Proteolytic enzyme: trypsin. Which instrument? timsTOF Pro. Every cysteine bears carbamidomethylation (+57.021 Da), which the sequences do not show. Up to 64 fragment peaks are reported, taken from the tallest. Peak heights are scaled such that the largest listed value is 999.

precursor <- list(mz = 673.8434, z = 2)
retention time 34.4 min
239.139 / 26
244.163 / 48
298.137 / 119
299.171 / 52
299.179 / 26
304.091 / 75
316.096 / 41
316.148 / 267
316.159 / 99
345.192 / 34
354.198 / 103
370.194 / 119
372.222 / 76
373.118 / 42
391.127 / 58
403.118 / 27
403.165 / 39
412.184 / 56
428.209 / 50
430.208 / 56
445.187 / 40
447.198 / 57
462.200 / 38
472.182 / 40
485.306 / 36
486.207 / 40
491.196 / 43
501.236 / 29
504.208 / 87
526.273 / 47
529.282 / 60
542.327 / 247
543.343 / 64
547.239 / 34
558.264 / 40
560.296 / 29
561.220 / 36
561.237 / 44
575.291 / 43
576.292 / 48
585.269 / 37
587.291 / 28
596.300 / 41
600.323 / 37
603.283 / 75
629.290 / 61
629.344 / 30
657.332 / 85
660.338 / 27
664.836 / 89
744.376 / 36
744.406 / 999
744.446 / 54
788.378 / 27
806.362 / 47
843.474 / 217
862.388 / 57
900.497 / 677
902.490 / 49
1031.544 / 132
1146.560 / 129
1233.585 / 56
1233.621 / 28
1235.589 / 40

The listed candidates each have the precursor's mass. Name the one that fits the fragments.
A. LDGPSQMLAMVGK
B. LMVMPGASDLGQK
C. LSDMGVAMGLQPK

C (LSDMGVAMGLQPK). b and y ions matched: 1 for A, 2 for B and 15 for C.

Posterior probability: 0.99
Peak annotations: 744.406 (y7), 900.497 (y9), 316.148 (b3), 542.327 (y5), 843.474 (y8), 1031.544 (y10), 1146.560 (y11), 298.137 (b3-H2O), 664.836 (prec-H2O^2+), 504.208 (b5), 372.222 (y3), 603.283 (b6), 391.127 (internal-SDMG), 447.198 (b4), 862.388 (b9), 430.208 (internal-MGLQ), 1233.585 (y12), 299.171 (internal-GLQ), 244.163 (y2), 486.207 (b5-H2O), 403.165 (internal-DMGV), 585.269 (b6-H2O), 485.306 (y4)